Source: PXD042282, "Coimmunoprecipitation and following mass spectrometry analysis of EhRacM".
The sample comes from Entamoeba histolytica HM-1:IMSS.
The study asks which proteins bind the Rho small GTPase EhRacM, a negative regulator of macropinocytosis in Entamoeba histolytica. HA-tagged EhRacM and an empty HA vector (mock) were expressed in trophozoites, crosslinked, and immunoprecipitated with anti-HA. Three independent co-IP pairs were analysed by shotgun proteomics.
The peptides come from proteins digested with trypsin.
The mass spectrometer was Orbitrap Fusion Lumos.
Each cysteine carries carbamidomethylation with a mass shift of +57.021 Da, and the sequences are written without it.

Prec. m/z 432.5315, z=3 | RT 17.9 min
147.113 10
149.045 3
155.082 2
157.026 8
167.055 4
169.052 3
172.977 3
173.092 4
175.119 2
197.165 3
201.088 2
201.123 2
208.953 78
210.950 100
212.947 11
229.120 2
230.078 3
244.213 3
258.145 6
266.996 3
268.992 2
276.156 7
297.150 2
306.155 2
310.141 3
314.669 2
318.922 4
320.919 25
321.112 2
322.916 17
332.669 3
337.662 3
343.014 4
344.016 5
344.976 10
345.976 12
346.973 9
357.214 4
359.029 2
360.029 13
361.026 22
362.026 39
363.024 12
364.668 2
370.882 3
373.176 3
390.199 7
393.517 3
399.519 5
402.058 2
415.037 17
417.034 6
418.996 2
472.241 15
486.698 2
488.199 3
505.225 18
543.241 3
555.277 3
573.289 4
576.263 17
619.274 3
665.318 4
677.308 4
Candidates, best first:
1) KLDDM(+15.99)TADNEK - 0.99
Modified residues: oxidation on M5
Molecular formula: C51H86N14O23S
Mass error: +1.2 ppm
Share of listed intensity explained: 18%
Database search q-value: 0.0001
Source protein: Myosin heavy chain (EHI_110180, C4LU72)
Neutral mass: 1294.573 Da
Residues whose order the peaks leave open: K1-D3
Peak assignments: y1 at 147.11, y2-H2O at 258.15, y2 at 276.16, b5(2+) at 310.14, b3 at 357.21, y3-NH3 at 373.18, y3 at 390.20, b4 at 472.24, y4-NH3 at 488.20, y4 at 505.23, b5-CH4SO at 555.28, y5 at 576.26, b5 at 619.27, y6 at 677.31